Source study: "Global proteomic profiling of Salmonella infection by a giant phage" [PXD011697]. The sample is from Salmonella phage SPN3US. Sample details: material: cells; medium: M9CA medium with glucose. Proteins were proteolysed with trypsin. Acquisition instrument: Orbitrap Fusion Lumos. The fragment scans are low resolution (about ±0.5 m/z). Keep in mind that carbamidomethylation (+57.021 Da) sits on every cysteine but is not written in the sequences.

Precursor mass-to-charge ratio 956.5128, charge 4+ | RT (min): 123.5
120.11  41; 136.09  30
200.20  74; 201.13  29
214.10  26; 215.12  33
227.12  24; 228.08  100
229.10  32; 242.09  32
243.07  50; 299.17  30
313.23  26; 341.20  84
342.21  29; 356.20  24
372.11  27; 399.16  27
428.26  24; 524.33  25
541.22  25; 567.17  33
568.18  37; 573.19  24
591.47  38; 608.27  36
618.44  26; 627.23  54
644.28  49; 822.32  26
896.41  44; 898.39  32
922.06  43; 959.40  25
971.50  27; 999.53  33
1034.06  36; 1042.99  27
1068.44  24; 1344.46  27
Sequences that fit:
1. VAALHDQYGINAAQSAQE[Methyl]VAQVADIVFGAVKPGIMVK	40%
Observed mass: 3822.022 Da
Fragment annotation: F immonium = 120.11 | Y immonium = 136.09 | a3 = 214.10 | y2-H2O = 228.08 | b3 = 242.09 | b12-H2O^2+ = 618.44 | b12^2+ = 627.23 | y6 = 644.28 | y16^2+ = 822.32 | b8 = 898.39 | y18^2+ = 922.06 | y19^2+ = 971.50 | y10 = 999.53 | y20^2+ = 1042.99 | b10 = 1068.44